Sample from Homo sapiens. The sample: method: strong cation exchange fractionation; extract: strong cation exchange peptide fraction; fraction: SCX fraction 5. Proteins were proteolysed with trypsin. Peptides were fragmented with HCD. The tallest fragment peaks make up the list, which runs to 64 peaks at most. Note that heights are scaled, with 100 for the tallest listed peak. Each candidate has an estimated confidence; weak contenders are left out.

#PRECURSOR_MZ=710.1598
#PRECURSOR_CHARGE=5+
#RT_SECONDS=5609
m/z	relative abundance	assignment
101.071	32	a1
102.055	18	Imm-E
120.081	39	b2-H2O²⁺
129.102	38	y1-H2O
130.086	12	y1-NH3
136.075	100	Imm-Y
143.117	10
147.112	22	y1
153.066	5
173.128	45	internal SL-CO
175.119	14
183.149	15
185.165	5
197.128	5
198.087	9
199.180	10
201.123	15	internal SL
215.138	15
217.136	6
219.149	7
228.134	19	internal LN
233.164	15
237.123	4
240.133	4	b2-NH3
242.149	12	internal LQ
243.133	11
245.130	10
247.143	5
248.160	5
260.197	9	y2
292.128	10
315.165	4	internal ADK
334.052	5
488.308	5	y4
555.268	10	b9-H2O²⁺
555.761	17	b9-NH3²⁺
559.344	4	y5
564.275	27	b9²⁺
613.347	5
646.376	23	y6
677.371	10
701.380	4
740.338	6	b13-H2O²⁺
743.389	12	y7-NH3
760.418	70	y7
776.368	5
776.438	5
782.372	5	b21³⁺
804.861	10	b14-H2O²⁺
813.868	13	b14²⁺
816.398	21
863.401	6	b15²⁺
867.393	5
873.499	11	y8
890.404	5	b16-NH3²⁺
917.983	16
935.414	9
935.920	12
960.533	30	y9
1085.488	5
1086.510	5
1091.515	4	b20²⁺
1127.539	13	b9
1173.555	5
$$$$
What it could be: {"QKQREEQAEPDGTEVADKAAYLQSLNSADLLK selected as M+1": 0.90}
Chemical formula: C150H245N43O56
Monoisotopic mass: 3544.7645 Da
Order taken from the database: Q1-E9, P10-E14, A16-A20, L22-Q23, D29-L30